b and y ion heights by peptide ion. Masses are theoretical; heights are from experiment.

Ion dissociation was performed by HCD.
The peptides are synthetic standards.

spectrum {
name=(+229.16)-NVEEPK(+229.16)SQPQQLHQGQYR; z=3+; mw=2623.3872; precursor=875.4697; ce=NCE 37
mz  INTENSITY  assignment
175.119  0.37  y1
338.182  0.10  y2
344.213  0.63  b1
394.694  0.07  y6++
443.282  0.30  b2
466.241  0.04  y3
523.262  0.34  y4
572.324  0.55  b3
578.342  0.29  b6++
621.858  0.26  b7++
627.821  0.18  y10++
651.321  0.38  y5
685.888  1.00  b8++
701.367  0.88  b4
734.414  0.03  b9++
788.380  0.47  y6
798.443  0.29  b10++
862.473  0.45  b11++
901.464  0.24  y7
913.995  0.03  y13++
919.015  0.22  b12++
962.521  0.58  y14++
987.544  0.09  b13++
1027.042  0.14  y15++
1029.522  0.19  y8
1051.573  0.05  b14++
1091.564  0.10  y16++
1141.098  0.09  y17++
1155.677  0.03  b6
1157.581  0.07  y9
1225.645  0.17  b17++
1254.634  0.57  y10
1370.768  0.04  b8
1382.692  0.05  y11
1469.724  0.07  y12
}

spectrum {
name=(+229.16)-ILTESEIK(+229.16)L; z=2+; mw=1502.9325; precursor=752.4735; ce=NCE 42
mz  INTENSITY  assignment
343.254  1.00  b1
456.338  0.45  b2
489.360  0.45  y2
557.386  0.18  b3
602.444  0.23  y3
686.429  0.20  b4
686.926  0.07  b8++
731.486  0.07  y4
773.461  0.14  b5
818.518  0.14  y5
902.503  0.25  b6
947.561  0.07  y6
1015.587  0.09  b7
1048.609  0.16  y7
1161.693  0.14  y8
}

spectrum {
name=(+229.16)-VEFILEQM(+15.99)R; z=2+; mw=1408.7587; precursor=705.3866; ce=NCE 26
mz  INTENSITY  assignment
175.119  0.50  y1
329.239  0.50  b1
450.213  0.50  y3
458.281  0.50  b2
718.434  0.50  b4
831.518  0.50  b5
960.560  1.00  b6
1081.535  0.50  y8
}

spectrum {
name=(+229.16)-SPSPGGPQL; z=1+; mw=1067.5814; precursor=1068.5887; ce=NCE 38
mz  INTENSITY  assignment
260.160  0.05  y2
317.202  0.82  b1
357.213  0.45  y3
414.235  0.14  y4
501.287  0.74  b3
568.309  1.00  y6
655.361  0.30  b5
712.383  0.28  b6
752.394  0.15  y8
809.435  0.02  b7
937.494  0.07  b8
}

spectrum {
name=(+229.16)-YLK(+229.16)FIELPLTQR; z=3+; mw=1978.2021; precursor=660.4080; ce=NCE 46
mz  INTENSITY  assignment
175.119  0.59  y1
303.178  0.11  y2
393.234  0.51  b1
404.225  0.11  y3
432.291  0.38  b3++
505.826  0.52  b4++
506.318  0.47  b2
517.309  0.06  y4
562.368  0.35  b5++
614.362  0.38  y5
626.889  1.00  b6++
683.431  0.19  b7++
727.446  0.28  y6
737.453  0.04  y10++
793.995  0.02  y11++
856.489  0.16  y7
863.576  0.05  b3
969.573  0.11  y8
1010.644  0.05  b4
1116.641  0.11  y9
1123.728  0.02  b5
1252.771  0.03  b6
}

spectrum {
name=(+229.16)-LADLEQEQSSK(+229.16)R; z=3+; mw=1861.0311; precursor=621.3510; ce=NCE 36
mz  INTENSITY  assignment
175.119  0.29  y1
266.692  0.02  y2++
310.208  0.03  y3++
343.254  0.25  b1
353.724  0.07  y4++
414.291  0.12  b2
417.753  0.52  y5++
482.275  0.05  y6++
529.318  0.89  b3
546.304  0.43  y7++
610.825  0.10  y8++
619.409  0.03  y3
642.402  0.43  b4
667.367  1.00  y9++
706.441  0.06  y4
724.881  0.14  y10++
760.399  0.62  y11++
771.445  0.50  b5
834.500  0.06  y5
844.467  0.34  b11++
899.504  0.18  b6
963.542  0.06  y6
1028.546  0.19  b7
1091.601  0.06  y7
1156.605  0.03  b8
1220.643  0.04  y8
1333.727  0.01  y9
}

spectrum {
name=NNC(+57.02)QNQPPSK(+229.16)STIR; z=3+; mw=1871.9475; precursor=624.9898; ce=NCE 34
mz  INTENSITY  assignment
175.119  0.06  y1
229.093  0.06  b2
389.124  0.06  b3
460.790  0.02  y6++
476.283  0.02  y4
509.316  0.15  y7++
517.182  0.02  b4
557.843  1.00  y8++
621.872  0.11  y9++
678.893  0.28  y10++
742.923  0.25  y11++
759.284  0.02  b6
822.938  0.22  y12++
1114.678  0.05  y8
}

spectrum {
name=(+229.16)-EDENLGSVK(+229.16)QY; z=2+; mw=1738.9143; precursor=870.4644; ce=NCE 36
mz  INTENSITY  assignment
359.213  0.35  b1
474.240  1.00  b2
603.282  0.43  b3
667.398  0.70  y3
715.898  0.55  b9++
717.325  0.90  b4
766.466  0.28  y4
779.927  0.35  b10++
830.409  0.46  b5
853.498  0.18  y5
887.431  0.39  b6
910.520  0.68  y6
974.463  0.60  b7
1023.604  0.24  y7
1073.531  0.38  b8
1137.646  0.18  y8
1266.689  0.23  y9
1381.716  0.14  y10
}

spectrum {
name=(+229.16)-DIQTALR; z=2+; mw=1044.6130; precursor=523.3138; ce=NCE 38
mz  INTENSITY  assignment
175.119  1.00  y1
288.203  0.05  y2
345.197  0.38  b1
359.240  0.05  y3
458.281  0.12  b2
460.288  0.04  y4
586.340  0.15  b3
588.346  0.05  y5
687.387  0.15  b4
701.430  0.21  y6
758.425  0.20  b5
871.509  0.06  b6
}

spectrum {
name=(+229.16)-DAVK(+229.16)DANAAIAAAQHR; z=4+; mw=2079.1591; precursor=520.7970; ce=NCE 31
mz  INTENSITY  assignment
175.119  0.04  y1
256.140  0.02  y4++
291.659  0.06  y5++
312.178  0.03  y2
327.178  0.10  y6++
345.197  0.01  b1
383.720  0.05  y7++
416.234  0.03  b2
436.784  0.09  b4++
440.236  0.06  y3
494.297  0.15  b5++
511.274  0.17  y4
529.816  0.16  b6++
582.311  0.30  y5
586.837  0.54  b7++
622.356  0.60  b8++
653.348  0.48  y6
657.875  1.00  b9++
714.417  0.13  b10++
749.935  0.04  b11++
766.432  0.14  y7
785.454  0.01  b12++
837.469  0.02  y8
}